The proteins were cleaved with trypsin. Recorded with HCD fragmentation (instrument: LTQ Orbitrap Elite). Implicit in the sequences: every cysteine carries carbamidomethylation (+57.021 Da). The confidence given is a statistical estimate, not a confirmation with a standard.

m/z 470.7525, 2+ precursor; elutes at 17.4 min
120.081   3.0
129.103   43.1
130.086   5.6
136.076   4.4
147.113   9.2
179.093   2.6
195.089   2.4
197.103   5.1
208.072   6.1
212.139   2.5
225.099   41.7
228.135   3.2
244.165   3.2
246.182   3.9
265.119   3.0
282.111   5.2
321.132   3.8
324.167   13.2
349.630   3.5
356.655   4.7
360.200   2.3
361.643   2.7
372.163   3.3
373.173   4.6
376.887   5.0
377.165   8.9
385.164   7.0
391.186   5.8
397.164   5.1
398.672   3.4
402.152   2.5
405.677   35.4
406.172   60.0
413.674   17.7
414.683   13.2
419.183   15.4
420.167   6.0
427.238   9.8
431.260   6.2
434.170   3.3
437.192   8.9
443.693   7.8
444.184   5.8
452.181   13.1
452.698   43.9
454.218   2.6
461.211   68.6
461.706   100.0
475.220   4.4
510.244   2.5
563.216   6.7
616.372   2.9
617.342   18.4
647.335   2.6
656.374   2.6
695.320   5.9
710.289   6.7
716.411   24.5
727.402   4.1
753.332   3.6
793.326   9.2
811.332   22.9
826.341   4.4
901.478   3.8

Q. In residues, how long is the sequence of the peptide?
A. Number of residues: 8.

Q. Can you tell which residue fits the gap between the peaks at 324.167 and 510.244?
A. Delta = 186.077; match: tryptophan (W) (residue mass 186.079).

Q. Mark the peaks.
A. 147.113 = y1+ +K; 246.182 = y2+ +V; 431.260 = y4+ +GQ; 617.342 = y5+ +W; 716.411 = y6+ +V; 427.238 = y7++ +H; 225.099 = b2+ +SH; 324.167 = b3+ +V; 510.244 = b4+ +W; 695.320 = b6+ +GQ; 129.103 = y1-H2O+; 130.086 = y1-NH3+; 197.103 = a2+

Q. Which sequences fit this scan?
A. SHVWGQVK (99%)

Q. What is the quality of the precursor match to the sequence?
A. The expected m/z is 470.7536, making the error -2.3 ppm.

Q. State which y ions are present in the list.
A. y1, y2, y4, y5, y6 and y7.

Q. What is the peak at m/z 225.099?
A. m/z 225.099: b2+, the first 2 residues (SH), charge 1+.

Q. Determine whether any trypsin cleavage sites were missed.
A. Zero missed sites.